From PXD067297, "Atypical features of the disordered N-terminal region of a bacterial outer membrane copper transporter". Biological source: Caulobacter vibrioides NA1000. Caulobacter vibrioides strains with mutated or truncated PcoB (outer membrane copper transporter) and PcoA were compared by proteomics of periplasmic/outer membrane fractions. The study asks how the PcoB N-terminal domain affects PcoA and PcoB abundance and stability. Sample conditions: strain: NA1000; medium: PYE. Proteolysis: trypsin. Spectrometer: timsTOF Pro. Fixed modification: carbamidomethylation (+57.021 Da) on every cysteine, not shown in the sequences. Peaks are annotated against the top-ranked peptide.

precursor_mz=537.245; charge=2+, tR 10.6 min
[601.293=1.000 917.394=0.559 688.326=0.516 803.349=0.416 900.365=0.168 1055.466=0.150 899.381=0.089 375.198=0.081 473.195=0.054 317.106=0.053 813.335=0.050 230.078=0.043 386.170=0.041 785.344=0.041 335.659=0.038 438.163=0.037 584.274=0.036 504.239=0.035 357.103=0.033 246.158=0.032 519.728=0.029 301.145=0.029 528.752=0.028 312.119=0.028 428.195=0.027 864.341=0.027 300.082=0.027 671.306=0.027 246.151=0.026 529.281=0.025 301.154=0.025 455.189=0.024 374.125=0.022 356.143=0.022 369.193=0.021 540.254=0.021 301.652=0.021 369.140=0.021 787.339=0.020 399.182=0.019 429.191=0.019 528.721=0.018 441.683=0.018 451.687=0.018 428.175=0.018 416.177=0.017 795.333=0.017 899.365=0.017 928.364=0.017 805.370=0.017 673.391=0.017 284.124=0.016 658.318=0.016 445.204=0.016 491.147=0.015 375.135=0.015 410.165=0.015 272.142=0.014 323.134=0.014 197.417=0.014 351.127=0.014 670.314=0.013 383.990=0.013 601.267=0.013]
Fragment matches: internal ND 230.078 | y2 246.158 | y5 2+ 301.154 | internal NDS 317.106 | y6-H2O 2+ 335.659 | internal PEE 356.143 | b4-NH3 369.140 | y3 375.198 | b4 386.170 | internal VNDS 416.177 | a5 445.204 | b5-H2O 455.189 | b5 473.195 | y4 504.239 | y5-NH3 584.274 | y5 601.293 | y6-H2O 670.314 | y6-NH3 671.306 | y6 688.326 | y7-H2O 785.344 | y7 803.349 | b9 899.381 | y8-NH3 900.365 | y8 917.394
Peptide call: GVNDSPEEAR [99%]
Mods: none
Chemical formula: C42H68N14O19
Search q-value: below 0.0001
Protein match: Dual-specificity RNA methyltransferase RlmN (rlmN, B8GXM4)
Position in protein: 297-306
Species: Caulobacter vibrioides
Observed mass: 1072.475 Da
Residues the ladder does not order: G1-V2